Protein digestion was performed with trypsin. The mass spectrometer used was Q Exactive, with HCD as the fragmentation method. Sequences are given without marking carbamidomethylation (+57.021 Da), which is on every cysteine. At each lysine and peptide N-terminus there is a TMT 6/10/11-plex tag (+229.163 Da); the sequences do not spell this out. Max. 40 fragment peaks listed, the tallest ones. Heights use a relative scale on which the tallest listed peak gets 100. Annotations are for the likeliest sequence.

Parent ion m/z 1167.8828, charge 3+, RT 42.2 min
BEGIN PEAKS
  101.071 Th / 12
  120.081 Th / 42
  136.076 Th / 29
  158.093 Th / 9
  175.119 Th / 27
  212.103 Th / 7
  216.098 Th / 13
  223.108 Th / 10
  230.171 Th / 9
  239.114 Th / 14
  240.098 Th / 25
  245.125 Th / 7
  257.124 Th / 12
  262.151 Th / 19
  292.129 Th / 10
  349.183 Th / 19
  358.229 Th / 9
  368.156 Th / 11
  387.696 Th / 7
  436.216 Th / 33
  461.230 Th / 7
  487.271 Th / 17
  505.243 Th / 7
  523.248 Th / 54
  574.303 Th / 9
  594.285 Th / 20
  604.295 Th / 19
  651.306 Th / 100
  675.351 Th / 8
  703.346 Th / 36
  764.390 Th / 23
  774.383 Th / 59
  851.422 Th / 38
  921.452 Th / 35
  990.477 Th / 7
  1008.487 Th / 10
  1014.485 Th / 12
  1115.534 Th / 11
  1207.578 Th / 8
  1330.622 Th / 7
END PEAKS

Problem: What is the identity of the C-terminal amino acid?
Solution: That is arginine (R).

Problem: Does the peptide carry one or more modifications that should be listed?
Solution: No reportable modification.

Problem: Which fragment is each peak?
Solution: y_7 (651.306); b_5 (774.383); y_5 (523.248); immonium F (120.081); y_9 (851.422); b_4 (703.346); b_6 (921.452); y_4 (436.216); immonium Y (136.076); y_1 (175.119); y_8 (764.390); y_6 (594.285); y_2 (262.151); y_3 (349.183); b_2 (487.271); int SQ (216.098); int QQ (257.124); y_10 (1014.485); immonium Q (101.071); y_11 (1115.534); b_7 (1008.487); int YQ (292.129); b_3 (574.303); b_1 (358.229); y_1-NH3 (158.093); intact tag (230.171); b_9 (1207.578); a_4 (675.351); b_7-H2O (990.477); y_13 (1330.622); y_2-NH3 (245.125)

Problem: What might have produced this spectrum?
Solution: QESEAFSQASATSYQQQASQTYSLGASSSSR (0.99)

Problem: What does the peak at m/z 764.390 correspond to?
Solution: That peak, m/z 764.390, is y_8: the last 8 residues (LGASSSSR), charge 1+.